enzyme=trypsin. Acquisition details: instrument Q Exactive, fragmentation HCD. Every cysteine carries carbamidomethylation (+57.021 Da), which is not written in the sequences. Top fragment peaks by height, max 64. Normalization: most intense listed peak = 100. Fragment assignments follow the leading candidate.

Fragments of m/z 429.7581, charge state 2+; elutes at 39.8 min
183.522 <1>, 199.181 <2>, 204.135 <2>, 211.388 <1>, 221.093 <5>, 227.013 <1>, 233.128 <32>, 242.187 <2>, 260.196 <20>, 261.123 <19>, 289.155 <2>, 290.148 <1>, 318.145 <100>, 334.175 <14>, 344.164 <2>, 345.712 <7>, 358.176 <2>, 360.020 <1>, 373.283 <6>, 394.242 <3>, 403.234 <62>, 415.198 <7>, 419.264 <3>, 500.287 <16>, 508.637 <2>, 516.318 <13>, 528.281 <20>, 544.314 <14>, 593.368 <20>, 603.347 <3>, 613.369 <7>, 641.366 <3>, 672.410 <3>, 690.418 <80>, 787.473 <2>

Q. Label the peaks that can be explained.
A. y2 = 260.20 | y3 = 373.28 | y5 = 593.37 | y6 = 690.42 | y6 2+ = 345.71 | y7 = 787.47 | y7 2+ = 394.24 | y2-H2O = 242.19 | int PYG = 318.15 | int YGL = 334.18 | int PPY = 358.18 | int PPYG = 415.20 | int PPYGL = 528.28 | int PYGLI = 544.31 | int PPYGLI = 641.37

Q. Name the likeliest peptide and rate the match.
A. APPYGLIK - 99%

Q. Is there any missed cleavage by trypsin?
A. Zero.

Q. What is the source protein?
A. Uncharacterized protein (LMXM_19_0520, E9AS04), residues 507 to 514.